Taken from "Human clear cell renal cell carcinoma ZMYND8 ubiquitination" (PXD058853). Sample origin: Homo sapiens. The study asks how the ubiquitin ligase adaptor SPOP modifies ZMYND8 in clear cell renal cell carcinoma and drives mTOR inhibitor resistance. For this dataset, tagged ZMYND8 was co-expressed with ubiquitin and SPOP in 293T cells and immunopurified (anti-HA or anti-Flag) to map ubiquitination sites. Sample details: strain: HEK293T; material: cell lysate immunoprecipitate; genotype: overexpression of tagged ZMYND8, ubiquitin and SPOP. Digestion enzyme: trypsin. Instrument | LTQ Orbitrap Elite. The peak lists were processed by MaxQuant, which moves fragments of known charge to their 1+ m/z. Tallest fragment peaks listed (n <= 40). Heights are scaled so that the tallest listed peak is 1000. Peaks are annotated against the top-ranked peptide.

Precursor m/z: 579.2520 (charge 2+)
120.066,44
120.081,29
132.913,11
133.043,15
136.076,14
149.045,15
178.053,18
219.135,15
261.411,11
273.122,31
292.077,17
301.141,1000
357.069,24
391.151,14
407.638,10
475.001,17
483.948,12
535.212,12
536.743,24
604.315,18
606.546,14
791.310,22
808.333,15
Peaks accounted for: y_1 (120.066), imm F (120.081), imm C(cam) (133.043), y_2 (219.135), b_5 (535.212), b_7-NH3 (791.310), b_7 (808.333)
Candidates, best first:
#1 FDTGNLC(cam)MVT: fairly confident
Mods: carbamidomethylation on C7 | Elemental formula: C48H76N12O17S2 | Monoisotopic mass: 1156.4893 Da | Mass error: +0.1 ppm | Matched intensity: 11% | Backbone bonds with an ion: 4 of 9 | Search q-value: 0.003 | Neutral mass: 1156.489 Da | Peptide ends: one end was not made by the enzyme